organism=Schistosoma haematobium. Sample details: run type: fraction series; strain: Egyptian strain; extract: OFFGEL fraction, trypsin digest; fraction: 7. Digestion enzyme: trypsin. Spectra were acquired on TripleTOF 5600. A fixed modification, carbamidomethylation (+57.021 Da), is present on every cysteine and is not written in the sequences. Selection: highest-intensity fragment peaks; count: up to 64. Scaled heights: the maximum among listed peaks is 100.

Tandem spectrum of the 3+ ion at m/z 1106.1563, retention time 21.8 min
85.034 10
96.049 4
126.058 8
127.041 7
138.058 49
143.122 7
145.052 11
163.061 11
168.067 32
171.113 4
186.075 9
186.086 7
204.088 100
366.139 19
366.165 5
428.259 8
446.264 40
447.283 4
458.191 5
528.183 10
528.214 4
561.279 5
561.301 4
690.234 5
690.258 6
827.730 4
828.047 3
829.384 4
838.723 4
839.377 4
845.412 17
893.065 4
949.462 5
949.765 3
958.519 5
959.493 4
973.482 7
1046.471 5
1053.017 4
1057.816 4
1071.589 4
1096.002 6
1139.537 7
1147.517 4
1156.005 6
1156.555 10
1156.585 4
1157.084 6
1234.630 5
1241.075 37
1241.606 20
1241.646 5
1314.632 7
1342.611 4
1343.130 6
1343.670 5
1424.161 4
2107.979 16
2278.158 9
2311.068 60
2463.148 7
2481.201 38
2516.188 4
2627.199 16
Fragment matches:
ion	m/z
ox HexNAc	204.088
y4	446.264
Y1	2481.201
Y1++	1241.075
ox HexNAc-2H2O	168.067
ox HexHexNAc	366.139
y7	845.412
y19	2107.979
Y1+Fuc	2627.199
ox Hex2HexNAc	528.183
ox HexNAc-H2O	186.075
y4-H2O	428.259
Y0++	1139.537
int PGSTD	458.191
y5	561.279
y10	1234.630
Y1+++	827.730
b2	171.113
y9	1071.589
b9	829.384
Y2++	1342.611
Suggested sequence: VAPGSTDN[Glycan:HexNAc2Hex3Fuc1]SSQYLIHFDPTTK
Assignment confidence: probable
Other possibilities: none
Elemental formula: C140H218N28O64
Calculated mass: 3315.4665 Da
Bonds covered: 7 of 20
Residues the ladder does not order: V1-A2, P3-S9, S10-Q11, H15-F16, P18-K21